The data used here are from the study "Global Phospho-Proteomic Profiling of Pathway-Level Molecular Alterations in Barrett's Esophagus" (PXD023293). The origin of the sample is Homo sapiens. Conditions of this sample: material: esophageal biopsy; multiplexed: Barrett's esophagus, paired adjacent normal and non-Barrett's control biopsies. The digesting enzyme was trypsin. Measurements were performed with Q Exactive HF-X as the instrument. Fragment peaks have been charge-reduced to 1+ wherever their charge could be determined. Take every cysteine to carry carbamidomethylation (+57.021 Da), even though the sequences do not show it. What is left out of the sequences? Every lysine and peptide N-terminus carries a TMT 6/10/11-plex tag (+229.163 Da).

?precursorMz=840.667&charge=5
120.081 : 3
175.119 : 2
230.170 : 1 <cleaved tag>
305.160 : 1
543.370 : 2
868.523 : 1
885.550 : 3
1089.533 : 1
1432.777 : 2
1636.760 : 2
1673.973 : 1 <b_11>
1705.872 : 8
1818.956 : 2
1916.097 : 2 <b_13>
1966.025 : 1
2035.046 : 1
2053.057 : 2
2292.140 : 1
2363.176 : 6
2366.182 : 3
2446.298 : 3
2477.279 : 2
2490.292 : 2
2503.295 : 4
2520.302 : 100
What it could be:
#1 VLDELTLSKTDLEMQIESLN[Ammonia-loss]EELAYM[Oxidation]KK (prob. 20%)
#2 VLDELTLSKTDLEM[Oxidation]QIESLN[Ammonia-loss]EELAYMKK (prob. 15%)
The site of the modification is ambiguous.